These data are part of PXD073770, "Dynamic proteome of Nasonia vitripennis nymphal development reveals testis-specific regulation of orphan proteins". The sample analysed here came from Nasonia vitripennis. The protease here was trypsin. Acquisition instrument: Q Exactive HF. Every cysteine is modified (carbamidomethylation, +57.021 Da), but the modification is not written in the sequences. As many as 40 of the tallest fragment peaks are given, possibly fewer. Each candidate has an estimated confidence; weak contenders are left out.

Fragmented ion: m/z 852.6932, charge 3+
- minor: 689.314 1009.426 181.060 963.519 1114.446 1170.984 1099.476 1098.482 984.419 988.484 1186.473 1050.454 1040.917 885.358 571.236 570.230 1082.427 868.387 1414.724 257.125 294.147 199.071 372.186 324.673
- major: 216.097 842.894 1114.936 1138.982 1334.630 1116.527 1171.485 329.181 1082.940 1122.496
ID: SQLFDDDEYEKSDVTDDM[+15.9949]IM[+15.9949]K, probability 0.90
Modified residues: oxidation on M18 and oxidation on M20; Molecular formula: C106H162N24O45S2; Precursor mass error: +0.4 ppm; Cleavages seen: 9 of 20; Measured neutral mass: 2555.058 Da; Residues the ladder does not order: S1-Q2, E8-K11, T15-I19, M20-K21
Interpreted peaks:
  216.10 b2
  1138.98 y19-CH4SO++
  1171.49 y19++ isotope
  329.18 b3
  1122.50 y10-CH4SO
  1114.45 y18++
  1170.98 y19++
  1099.48 y9
  984.42 y8
  1186.47 y10
  1040.92 y17++
  885.36 y7
  1082.43 y9-NH3
  868.39 y14++
  294.15 y2
  199.07 b2-NH3